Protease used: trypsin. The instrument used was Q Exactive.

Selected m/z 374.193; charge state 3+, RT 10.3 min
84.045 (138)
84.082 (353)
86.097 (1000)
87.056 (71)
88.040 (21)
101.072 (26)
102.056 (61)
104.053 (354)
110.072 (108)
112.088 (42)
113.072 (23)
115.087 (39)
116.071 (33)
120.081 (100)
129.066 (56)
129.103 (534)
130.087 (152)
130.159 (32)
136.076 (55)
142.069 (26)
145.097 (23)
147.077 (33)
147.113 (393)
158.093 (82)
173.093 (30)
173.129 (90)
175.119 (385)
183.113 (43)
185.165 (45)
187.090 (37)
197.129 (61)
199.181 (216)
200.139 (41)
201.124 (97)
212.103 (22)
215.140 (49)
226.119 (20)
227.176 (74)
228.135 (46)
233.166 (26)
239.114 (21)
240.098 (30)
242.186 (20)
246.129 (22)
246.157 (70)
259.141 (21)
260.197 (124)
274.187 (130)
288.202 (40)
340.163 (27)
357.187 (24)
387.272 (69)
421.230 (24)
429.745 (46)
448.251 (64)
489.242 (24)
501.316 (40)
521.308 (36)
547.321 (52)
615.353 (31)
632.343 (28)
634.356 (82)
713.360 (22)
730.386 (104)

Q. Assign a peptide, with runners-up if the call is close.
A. MMKDNNLVR (prob. 99%)

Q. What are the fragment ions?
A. 86.10 (immonium L/I), 175.12 (y1), 104.05 (immonium M), 84.08 (immonium K-NH3), 274.19 (y2), 730.39 (y6), 158.09 (y1-NH3), 87.06 (immonium N), 387.27 (y3), 429.75 (y7++), 112.09 (immonium R-NH3), 501.32 (y4), 187.09 (b3-H2O++), 615.35 (y5), 357.19 (y6-NH3++), 421.23 (y7-NH3++), 713.36 (y6-NH3), 88.04 (immonium D)

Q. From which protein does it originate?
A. Plasma membrane calcium-transporting ATPase 2 (Atp2b2, Q9R0K7), residues 429 to 437 (other genes whose proteins hold it: 3).